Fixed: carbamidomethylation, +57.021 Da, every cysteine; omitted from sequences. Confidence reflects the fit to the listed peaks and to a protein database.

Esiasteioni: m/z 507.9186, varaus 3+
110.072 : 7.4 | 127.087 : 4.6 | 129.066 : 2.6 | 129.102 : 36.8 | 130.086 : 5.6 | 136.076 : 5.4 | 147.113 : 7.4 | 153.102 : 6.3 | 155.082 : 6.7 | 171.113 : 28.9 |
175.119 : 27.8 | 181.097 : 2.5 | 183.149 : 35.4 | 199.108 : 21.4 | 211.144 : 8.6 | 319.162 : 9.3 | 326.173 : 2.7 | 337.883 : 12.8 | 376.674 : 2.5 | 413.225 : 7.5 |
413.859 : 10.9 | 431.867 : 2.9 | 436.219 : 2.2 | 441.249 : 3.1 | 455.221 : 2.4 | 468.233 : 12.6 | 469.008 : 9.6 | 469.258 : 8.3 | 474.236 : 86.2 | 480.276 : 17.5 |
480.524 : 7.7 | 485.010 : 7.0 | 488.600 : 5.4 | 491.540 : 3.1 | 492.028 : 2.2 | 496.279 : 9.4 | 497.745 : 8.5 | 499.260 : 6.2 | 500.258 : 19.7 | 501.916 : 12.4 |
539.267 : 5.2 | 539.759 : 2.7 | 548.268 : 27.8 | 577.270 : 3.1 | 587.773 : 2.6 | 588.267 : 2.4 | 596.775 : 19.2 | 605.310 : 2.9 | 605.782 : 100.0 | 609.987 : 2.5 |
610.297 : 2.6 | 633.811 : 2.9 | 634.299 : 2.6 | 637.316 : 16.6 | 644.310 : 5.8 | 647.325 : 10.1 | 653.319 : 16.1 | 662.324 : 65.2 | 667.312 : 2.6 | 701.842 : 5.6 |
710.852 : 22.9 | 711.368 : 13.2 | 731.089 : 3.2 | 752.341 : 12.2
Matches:
* TPIDTK[+114.0429]DHSTHR (confidence 99%)
PTMs: a diglycine remnant of ubiquitin on K6 | Chemical formula: C62H100N22O23 | Calculated mass: 1520.7332 Da | Precursor error: +0.5 ppm | Explained intensity: 69% | From protein: HAUS augmin-like complex subunit 3 (Haus3, Q8QZX2) | Species: Mus musculus | Neutral mass: 1520.734 Da | Stretches of unproven order: I3-D4
What each peak is:
110.072 → immonium H
171.113 → a(2)
175.119 → y(1)
181.097 → b(2)-18
183.149 → internal PI-28
199.108 → b(2)
211.144 → internal PI
319.162 → y(5)^2
326.173 → internal PID
376.674 → y(6)^2
413.225 → y(3)
474.236 → y(11)^3
497.745 → y(7)^2
500.258 → y(4)
501.916 → p-18^3
539.267 → y(8)-18^2
539.759 → y(8)-17^2
548.268 → y(8)^2
596.775 → b(10)-18^2
605.782 → b(10)^2
637.316 → y(5)
653.319 → y(10)-18^2
662.324 → y(10)^2
701.842 → y(11)-18^2
710.852 → y(11)^2
752.341 → y(6)

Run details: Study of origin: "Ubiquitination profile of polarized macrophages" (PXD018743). The biological material was derived from Mus musculus. Protein digestion was performed with trypsin. The measurements used Q Exactive as the mass spectrometer and HCD for fragmentation.